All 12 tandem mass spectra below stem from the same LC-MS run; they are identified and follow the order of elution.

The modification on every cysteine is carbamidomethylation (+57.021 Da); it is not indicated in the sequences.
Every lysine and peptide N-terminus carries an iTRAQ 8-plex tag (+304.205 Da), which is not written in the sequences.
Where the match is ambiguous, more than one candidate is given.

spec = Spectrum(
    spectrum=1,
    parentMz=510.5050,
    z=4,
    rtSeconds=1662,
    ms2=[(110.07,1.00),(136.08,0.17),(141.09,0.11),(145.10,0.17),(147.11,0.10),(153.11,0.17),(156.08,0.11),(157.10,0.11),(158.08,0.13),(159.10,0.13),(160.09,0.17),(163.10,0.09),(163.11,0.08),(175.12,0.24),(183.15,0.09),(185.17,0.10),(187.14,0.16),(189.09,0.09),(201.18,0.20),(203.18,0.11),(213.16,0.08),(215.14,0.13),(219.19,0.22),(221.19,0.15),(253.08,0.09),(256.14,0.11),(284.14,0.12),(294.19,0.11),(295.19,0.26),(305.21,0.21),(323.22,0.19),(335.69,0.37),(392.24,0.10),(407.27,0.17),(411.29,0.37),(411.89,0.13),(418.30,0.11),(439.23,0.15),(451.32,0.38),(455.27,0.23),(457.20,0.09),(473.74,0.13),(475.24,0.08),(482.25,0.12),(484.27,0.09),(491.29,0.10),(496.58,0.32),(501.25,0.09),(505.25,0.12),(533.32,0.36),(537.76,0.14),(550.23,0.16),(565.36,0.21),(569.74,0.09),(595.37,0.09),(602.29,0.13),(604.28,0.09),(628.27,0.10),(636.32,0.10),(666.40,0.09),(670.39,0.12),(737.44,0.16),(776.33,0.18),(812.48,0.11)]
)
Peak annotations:
110.07: immonium H
136.08: immonium Y
175.12: y1+
335.69: b3++
392.24: b4++
418.30: b1+
457.20: y7++
475.24: y3+
533.32: b2+
569.74: y10-H2O++
604.28: y4+
628.27: y11++
670.39: b3+
776.33: y6+
Plausible peptides:
  LDHLVEGGHGDEHYR picked at isotope +1 (near certain)
Monoisotopic mass: 2036.9971 Da
Order taken from the database: V5-G8, G10-D11, H13-Y14

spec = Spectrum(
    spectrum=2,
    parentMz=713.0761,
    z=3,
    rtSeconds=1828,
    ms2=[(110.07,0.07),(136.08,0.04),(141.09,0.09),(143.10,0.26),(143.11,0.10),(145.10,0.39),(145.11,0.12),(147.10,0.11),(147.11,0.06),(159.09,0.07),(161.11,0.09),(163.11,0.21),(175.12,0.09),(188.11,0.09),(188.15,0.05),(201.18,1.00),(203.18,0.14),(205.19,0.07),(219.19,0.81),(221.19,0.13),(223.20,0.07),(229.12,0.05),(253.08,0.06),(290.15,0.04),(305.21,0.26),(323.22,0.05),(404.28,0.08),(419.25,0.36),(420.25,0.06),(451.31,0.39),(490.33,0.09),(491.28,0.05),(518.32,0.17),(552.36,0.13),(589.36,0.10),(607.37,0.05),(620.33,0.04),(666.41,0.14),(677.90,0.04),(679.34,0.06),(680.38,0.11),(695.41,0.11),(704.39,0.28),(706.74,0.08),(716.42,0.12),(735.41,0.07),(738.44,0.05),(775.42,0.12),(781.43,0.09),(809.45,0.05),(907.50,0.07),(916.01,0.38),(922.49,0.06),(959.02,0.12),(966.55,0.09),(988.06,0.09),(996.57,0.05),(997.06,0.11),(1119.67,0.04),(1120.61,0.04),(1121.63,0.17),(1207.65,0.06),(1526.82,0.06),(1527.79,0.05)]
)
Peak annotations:
305.21: intact tag
419.25: b1+
451.31: y1+
490.33: a2+
518.32: b2+
552.36: y2+
589.36: b3+
607.37: y5++
666.41: y3+
677.90: b7++
704.39: b4+
706.74: parent-NH3+++
716.42: y7++
735.41: b8++
775.42: b5+
781.43: y4+
809.45: y9++
922.49: b6+
Plausible peptides:
  NVADAFKDNTK picked at isotope +2 (near certain)
Monoisotopic mass: 2134.2150 Da
Order taken from the database: none

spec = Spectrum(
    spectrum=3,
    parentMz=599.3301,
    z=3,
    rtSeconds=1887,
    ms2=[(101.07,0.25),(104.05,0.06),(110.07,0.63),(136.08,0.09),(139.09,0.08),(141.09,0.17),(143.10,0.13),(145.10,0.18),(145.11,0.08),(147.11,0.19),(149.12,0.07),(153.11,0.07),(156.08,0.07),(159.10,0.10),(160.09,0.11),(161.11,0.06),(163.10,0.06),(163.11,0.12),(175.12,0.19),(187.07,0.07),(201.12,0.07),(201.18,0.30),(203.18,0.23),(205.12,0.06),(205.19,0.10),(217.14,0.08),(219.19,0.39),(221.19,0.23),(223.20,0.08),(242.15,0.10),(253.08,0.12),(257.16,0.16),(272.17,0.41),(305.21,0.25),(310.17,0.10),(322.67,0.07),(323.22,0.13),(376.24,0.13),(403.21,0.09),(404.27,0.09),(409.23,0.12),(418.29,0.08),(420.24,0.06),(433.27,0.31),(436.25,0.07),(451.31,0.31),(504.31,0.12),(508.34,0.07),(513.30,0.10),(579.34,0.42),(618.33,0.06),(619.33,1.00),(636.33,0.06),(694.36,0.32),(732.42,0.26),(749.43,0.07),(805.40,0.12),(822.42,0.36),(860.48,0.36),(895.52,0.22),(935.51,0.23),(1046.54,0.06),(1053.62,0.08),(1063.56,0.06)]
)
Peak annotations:
101.07: immonium Q
110.07: immonium H
175.12: y1+
187.07: int. AD
205.12: y3++
242.15: int. IQ
272.17: y2+
409.23: y3+
433.27: b1+
504.31: b2+
579.34: y5+
619.33: b3+
694.36: y6+
732.42: b4+
805.40: y7-NH3+
822.42: y7+
860.48: b5+
935.51: y8+
1046.54: y9-NH3+
1063.56: y9+
Plausible peptides:
  QADIQIQDGLHPR picked at isotope +1 (near certain)
Monoisotopic mass: 1793.9691 Da
Order taken from the database: G9-L10

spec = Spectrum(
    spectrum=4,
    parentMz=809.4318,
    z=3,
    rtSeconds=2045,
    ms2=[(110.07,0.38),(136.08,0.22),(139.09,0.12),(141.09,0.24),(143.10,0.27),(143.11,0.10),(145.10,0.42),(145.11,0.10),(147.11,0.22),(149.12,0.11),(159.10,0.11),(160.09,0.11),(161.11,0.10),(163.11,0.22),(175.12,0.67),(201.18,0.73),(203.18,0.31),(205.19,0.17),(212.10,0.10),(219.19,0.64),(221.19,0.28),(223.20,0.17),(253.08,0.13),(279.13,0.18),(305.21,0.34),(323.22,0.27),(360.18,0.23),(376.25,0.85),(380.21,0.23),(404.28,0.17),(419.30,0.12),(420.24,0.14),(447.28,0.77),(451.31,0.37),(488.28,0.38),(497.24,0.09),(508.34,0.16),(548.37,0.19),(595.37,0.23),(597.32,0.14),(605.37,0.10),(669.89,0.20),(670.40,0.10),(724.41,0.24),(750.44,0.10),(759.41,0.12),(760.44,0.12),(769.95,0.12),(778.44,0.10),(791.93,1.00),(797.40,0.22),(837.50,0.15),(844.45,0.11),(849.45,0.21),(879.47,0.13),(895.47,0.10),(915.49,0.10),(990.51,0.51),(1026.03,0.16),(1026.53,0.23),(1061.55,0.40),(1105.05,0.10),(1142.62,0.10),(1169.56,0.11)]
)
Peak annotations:
175.12: y1+
376.25: b1+
380.21: y6++
419.30: a2+
447.28: b2+
488.28: y4+
759.41: y6+
791.93: y14++
844.45: b6+
849.45: y15++
915.49: b7+
990.51: y18++
1026.03: y19++
1026.53: y19++ M+1
1169.56: y10-NH3+
Plausible peptides:
  AAPGQN(+0.98)AILVSPQDRDAIER (very likely)
Monoisotopic mass: 2425.2868 Da
Order taken from the database: P3-Q5, I8-D14, R15-D16, A17-E19

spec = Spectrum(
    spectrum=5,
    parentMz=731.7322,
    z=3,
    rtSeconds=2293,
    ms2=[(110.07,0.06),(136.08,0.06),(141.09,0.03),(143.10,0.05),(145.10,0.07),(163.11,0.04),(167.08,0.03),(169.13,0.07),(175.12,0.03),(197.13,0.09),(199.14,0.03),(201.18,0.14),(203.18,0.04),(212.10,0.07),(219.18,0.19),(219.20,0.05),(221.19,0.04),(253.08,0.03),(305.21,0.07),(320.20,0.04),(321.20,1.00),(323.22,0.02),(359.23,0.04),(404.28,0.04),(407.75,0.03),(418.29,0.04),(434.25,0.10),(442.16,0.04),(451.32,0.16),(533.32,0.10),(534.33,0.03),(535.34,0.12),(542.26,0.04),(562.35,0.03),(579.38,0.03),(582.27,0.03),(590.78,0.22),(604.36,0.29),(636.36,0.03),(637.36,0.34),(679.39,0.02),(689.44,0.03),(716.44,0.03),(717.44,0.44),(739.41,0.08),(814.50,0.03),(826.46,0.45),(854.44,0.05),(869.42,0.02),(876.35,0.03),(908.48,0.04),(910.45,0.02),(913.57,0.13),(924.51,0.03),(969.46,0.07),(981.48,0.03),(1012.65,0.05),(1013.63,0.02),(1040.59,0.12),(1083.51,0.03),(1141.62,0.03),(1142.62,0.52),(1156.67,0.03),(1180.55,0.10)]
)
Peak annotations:
434.25: b1+
442.16: int. PNN(+0.98)D
451.32: y1+
533.32: b2+
542.26: y6++
562.35: y2-NH3+
579.38: y2+
582.27: y7-NH3++
590.78: y7++
604.36: b3+
717.44: b4+
739.41: y3+
814.50: b5+
854.44: y4+
913.57: b6+
969.46: y5+
1083.51: y6+
1180.55: y7+
Plausible peptides:
  EVALPVVPNN(+0.98)DCQK picked at isotope +1 (very likely)
  EVALPVVPN(+0.98)NDCQK picked at isotope +1 (long shot)
Monoisotopic mass: 2191.1768 Da
Order taken from the database: none

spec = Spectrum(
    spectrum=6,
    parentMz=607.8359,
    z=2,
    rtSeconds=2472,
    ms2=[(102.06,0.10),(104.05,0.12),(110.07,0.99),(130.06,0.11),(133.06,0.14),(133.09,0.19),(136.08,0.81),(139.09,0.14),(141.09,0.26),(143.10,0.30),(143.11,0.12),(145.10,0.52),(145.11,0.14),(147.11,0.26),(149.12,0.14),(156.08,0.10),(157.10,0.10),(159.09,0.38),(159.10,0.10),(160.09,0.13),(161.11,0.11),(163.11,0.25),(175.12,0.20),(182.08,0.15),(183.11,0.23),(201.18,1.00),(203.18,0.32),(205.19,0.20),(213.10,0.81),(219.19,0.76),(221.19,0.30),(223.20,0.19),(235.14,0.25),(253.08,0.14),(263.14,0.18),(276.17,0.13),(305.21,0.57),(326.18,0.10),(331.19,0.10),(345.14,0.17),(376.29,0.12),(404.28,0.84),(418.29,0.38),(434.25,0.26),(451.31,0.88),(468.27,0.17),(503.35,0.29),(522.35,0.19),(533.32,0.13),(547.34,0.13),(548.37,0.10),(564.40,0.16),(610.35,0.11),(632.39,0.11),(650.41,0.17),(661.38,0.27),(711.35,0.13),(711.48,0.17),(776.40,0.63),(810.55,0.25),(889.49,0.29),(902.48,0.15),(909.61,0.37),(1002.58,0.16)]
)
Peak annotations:
102.06: immonium E
110.07: immonium H
213.10: y2+
305.21: intact tag
326.18: y3+
434.25: b1+
547.34: b2+
661.38: b3+
776.40: b4+
889.49: b5+
1002.58: b6+
Plausible peptides:
  EINDILHG (near certain)
Monoisotopic mass: 1213.6610 Da
Cleavage: one end was not made by the enzyme
Order taken from the database: H7-G8

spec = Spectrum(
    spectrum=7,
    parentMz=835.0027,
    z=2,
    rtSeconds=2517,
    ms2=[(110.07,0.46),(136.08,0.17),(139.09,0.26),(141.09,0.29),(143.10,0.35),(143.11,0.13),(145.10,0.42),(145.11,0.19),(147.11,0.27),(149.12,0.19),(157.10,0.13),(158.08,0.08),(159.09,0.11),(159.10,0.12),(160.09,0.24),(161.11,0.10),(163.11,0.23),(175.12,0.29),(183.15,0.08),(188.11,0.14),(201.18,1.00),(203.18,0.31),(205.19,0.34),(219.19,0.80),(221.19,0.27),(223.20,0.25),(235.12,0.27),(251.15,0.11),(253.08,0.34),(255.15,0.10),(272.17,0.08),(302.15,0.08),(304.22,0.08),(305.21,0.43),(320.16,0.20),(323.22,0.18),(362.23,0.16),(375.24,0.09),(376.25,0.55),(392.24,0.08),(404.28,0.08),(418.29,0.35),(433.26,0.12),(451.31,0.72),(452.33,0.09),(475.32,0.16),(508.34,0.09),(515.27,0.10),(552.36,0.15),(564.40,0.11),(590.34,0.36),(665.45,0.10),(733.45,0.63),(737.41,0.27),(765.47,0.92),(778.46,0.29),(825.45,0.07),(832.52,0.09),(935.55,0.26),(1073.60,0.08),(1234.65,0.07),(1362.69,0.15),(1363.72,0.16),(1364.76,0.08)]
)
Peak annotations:
376.25: b1+
451.31: y1+
475.32: b2+
508.34: y2+
590.34: b3+
733.45: y5+
737.41: b4+
832.52: y6+
935.55: b6+
Plausible peptides:
  AVDFVVPGAGK picked at isotope +1 (near certain)
Monoisotopic mass: 1666.9868 Da
Order taken from the database: P7-A9

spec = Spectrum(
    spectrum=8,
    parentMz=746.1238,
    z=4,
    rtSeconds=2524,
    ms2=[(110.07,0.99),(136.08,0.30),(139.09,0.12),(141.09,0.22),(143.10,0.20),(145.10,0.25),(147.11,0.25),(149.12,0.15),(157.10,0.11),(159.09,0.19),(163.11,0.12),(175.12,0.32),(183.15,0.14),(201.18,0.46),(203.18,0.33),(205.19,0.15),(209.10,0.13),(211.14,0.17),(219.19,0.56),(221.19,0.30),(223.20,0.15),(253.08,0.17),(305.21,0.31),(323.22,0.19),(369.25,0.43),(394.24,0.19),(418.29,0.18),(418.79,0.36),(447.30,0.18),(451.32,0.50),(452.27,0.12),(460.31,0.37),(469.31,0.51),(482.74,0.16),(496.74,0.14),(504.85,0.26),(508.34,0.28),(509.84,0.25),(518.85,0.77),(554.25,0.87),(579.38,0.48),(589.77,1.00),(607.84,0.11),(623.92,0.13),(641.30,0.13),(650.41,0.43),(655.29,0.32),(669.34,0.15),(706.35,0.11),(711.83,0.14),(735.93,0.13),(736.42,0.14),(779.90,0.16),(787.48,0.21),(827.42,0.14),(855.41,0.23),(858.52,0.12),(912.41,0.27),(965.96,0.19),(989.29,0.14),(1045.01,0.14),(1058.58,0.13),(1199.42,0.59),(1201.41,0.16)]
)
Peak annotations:
110.07: immonium H
159.09: immonium W
394.24: y5++
451.32: y1+
496.74: b5++
508.34: y2+
554.25: b6++
579.38: y3+
589.77: b7++
607.84: y10++
650.41: y4+
655.29: b8++
669.34: b3+
711.83: b9++
779.90: y13++
787.48: y5+
827.42: a4+
855.41: b4+
858.52: y6+
912.41: b13++
1058.58: y8+
Plausible peptides:
  FCGWHDAMLSEQGVAEAHAAGK picked at isotope +1 (near certain)
Monoisotopic mass: 2979.4581 Da
Order taken from the database: F1-G3, S10-Q12, A15-E16

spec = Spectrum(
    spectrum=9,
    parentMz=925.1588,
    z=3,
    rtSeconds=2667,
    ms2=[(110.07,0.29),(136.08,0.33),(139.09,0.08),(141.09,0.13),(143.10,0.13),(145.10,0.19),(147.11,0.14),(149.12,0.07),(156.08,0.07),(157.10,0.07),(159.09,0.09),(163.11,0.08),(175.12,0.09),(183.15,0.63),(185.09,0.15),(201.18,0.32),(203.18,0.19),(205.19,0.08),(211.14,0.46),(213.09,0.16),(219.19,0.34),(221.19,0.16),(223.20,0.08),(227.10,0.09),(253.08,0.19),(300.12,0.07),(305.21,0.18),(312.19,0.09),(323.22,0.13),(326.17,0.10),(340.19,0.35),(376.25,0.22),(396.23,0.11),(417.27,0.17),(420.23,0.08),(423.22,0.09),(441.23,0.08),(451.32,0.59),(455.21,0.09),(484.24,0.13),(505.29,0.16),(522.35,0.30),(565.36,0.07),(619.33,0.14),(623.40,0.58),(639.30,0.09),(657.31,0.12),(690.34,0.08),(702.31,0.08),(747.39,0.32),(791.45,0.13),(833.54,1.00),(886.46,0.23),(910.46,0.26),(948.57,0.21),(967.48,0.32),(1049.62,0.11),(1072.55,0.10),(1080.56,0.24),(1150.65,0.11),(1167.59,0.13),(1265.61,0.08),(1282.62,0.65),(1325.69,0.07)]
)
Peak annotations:
136.08: immonium Y
183.15: int. PL-CO
185.09: int. DP-CO
211.14: int. PL
213.09: int. DP
300.12: int. SDP
312.19: int. PIT
326.17: int. DPL
340.19: int. PLE
376.25: b1+
417.27: y5++
441.23: int. PLET
451.32: y1+
455.21: int. DPLE
505.29: b2+
522.35: y2+
619.33: b3+
623.40: y3+
657.31: int. PLETTD
747.39: b4+
833.54: y5+
910.46: b5+
948.57: y6+
967.48: b6+
1049.62: y7+
1080.56: b7+
1150.65: y8+
1167.59: b8+
1282.62: b9+
Plausible peptides:
  AENQYGLSDPLETTDPITAK picked at isotope +2 (near certain)
Monoisotopic mass: 2770.4486 Da
Order taken from the database: P10-E12, P16-I17

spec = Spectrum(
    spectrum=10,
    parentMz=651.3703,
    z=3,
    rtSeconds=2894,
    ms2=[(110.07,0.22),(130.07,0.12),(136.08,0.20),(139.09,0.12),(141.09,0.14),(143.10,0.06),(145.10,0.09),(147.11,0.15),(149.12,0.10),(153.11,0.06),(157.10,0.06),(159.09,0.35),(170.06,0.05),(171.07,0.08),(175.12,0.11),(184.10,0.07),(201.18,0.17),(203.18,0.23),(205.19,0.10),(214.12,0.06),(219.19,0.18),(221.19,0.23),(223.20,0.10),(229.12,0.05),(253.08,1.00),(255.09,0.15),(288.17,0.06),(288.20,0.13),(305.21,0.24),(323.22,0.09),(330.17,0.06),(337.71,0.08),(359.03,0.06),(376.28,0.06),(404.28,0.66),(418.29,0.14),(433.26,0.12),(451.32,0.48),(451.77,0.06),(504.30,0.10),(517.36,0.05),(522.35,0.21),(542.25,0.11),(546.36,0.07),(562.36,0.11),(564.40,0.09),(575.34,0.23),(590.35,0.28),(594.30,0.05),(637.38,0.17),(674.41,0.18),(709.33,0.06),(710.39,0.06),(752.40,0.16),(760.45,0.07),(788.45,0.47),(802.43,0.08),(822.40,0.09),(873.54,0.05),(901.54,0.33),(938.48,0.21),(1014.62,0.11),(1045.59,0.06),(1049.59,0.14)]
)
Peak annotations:
159.09: immonium W
433.26: b1+
451.32: y1+
504.30: b2+
522.35: y2+
575.34: b3+
637.38: y3+
674.41: b4+
752.40: y4+
760.45: a5+
788.45: b5+
873.54: a6+
901.54: b6+
938.48: y5+
1014.62: b7+
Plausible peptides:
  QAAVNLIWDDAK (near certain)
Monoisotopic mass: 1951.0988 Da
Cleavage: one end was not made by the enzyme
Order taken from the database: none

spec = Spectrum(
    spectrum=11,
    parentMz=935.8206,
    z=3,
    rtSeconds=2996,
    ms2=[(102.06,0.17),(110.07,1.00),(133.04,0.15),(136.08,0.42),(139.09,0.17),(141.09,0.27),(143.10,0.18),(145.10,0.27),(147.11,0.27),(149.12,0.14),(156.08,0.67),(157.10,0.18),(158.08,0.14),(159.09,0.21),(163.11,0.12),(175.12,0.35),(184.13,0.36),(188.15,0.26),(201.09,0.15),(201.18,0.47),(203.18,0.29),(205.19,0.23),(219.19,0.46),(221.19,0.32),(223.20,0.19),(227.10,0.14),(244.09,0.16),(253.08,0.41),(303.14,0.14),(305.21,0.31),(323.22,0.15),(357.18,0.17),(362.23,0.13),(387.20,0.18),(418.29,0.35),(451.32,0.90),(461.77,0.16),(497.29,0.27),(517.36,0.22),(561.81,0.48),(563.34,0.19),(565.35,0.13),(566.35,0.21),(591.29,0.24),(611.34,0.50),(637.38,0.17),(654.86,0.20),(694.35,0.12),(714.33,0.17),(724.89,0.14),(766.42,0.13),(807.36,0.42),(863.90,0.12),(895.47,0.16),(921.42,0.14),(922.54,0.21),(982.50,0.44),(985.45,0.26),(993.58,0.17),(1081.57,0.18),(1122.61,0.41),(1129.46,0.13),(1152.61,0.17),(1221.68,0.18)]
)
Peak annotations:
102.06: immonium E
133.04: immonium C(cam)
136.08: immonium Y
418.29: b1+
451.32: y1+
517.36: b2+
566.35: y2+
637.38: y3+
766.42: y4+
895.47: y5+
922.54: b7+
982.50: y6+
993.58: b8+
1081.57: y7+
1122.61: b9+
1152.61: y8+
1221.68: b10+
Plausible peptides:
  IVYGGGAAEVSCALAVSEEADK picked at isotope +1 (near certain)
Monoisotopic mass: 2803.4523 Da
Order taken from the database: Y3-A7, S11-L14

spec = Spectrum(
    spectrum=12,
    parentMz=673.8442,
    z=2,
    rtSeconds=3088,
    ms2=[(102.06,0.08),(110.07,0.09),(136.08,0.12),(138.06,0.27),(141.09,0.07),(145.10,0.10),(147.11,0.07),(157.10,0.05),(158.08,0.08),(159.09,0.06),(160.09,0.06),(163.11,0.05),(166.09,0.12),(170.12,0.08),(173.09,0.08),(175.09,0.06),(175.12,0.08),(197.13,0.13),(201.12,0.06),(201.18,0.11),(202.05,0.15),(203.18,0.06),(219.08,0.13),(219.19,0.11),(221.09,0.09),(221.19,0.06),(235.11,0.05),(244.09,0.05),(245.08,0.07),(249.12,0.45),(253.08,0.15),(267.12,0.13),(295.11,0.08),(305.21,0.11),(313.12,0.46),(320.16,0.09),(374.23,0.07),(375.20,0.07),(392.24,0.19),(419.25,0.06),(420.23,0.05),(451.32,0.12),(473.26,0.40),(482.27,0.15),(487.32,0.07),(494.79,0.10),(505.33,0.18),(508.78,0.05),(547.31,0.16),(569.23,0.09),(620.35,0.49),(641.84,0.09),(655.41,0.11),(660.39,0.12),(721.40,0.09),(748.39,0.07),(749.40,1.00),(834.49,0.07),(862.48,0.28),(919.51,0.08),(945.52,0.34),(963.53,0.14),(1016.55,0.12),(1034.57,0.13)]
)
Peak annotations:
102.06: immonium E
166.09: y1+
249.12: y2-CH4SO+
295.11: y2-H2O+
313.12: y2+
320.16: y3-CH4SO+
392.24: b1+
487.32: b2-H2O+
505.33: b2+
620.35: b3+
641.84: parent-CH4SO++
721.40: a4+
749.40: b4+
834.49: a5+
862.48: b5+
945.52: b6-H2O+
963.53: b6+
1016.55: b7-H2O+
1034.57: b7+
Plausible peptides:
  SIDEITAM(+15.99)F (near certain)
Monoisotopic mass: 1345.6742 Da
Cleavage: one end was not made by the enzyme
Order taken from the database: none

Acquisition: Organism of origin: Penaeus vannamei. Experimental condition: material: hepatopancreas; treatment: white spot syndrome virus infection; time: 12 h post infection. Digestion was done with trypsin. Spectra were acquired on Q Exactive HF.